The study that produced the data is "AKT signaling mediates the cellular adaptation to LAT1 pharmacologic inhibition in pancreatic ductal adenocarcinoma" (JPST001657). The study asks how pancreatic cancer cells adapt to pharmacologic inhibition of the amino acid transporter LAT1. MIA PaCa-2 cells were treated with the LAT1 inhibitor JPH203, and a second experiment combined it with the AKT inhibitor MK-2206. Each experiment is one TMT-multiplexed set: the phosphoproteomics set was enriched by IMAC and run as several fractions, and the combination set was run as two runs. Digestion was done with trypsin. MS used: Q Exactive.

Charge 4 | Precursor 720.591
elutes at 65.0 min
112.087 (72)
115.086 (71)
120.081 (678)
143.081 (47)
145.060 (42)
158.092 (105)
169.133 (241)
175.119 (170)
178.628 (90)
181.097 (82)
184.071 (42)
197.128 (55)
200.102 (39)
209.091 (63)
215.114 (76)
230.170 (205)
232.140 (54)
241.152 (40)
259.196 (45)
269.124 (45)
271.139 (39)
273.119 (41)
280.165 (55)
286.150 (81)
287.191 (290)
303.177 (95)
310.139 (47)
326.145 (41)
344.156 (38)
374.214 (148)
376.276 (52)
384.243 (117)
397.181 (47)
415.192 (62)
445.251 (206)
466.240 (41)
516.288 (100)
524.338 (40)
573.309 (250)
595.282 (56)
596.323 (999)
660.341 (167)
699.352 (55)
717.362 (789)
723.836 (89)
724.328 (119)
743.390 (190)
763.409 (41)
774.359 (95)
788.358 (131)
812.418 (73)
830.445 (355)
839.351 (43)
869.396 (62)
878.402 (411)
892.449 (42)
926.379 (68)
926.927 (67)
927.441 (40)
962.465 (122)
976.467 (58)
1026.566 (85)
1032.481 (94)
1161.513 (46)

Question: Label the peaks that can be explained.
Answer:
175.119: y1 +R
232.140: y2 +G
303.177: y3 +A
374.214: y4 +A
445.251: y5 +A
516.288: y6 +A
573.309: y7 +G
660.341: y8 +S
717.362: y9 +G
830.445: y10 +L
1026.566: y12 +PV
287.191: b1 +[+229.1629]-G
384.243: b2 +P
596.323: b4 +PD
743.390: b5 +F
1032.481: b8 +SSD
1161.513: b9 +E
723.836: b11^2 +ER
788.358: b12^2 +E
158.092: y1-NH3
215.114: y2-NH3
286.150: y3-NH3
699.352: y9-H2O
595.282: y13-H2O^2
812.418: b6-H2O
878.402: b14-H3PO4^2
926.927: b15-H3PO4^2
976.467: b16-H3PO4^2
259.196: a1
115.086: internal AA-CO
143.081: internal AA
145.060: internal GS
169.133: internal PV-CO
197.128: internal PV
200.102: internal GAA
271.139: internal GAAA
273.119: internal GSGA
310.139: internal PPD
397.181: internal EER-H2O
415.192: internal EER
112.087: imm R-NH3
120.081: imm F
230.170: tag ion

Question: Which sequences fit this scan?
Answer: {"[+229.1629]-GPPDFSSDEEREPT[+79.9663]PVLGSGAAAAGR": 0.99}

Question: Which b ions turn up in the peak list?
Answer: b1, b2, b4, b5, b8, b9, b11 and b12.